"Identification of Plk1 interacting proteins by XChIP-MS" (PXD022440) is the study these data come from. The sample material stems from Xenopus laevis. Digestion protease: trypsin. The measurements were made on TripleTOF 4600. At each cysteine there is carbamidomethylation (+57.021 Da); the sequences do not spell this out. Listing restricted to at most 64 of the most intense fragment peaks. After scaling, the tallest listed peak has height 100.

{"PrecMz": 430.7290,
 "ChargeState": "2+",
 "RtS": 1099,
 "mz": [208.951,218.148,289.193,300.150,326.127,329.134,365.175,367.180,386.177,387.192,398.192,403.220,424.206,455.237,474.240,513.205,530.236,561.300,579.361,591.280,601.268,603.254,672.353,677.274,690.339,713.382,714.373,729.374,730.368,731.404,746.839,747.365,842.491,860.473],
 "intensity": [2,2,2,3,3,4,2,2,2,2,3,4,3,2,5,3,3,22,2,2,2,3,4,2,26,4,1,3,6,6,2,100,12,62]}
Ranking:
1. IGESANAAK	high
Modified residues: none; Elemental formula: C35H61N11O14; Theoretical neutral mass: 859.4399 Da; Share of listed intensity explained: 52%; Cleavages seen: 6 of 8; From protein: Sidoreflexin (sfxn1.L, Q0IHC3); Position in protein: 215-223; Species: Xenopus laevis; Precursor neutral mass: 859.443 Da; Order not shown by the fragments: A5-N6, A8-K9
Fragment assignments: 218.148 y2 | 289.193 y3 | 300.150 b3 | 365.175 y8-H2O 2+ | 387.192 b4 | 561.300 y6 | 690.339 y7 | 747.365 y8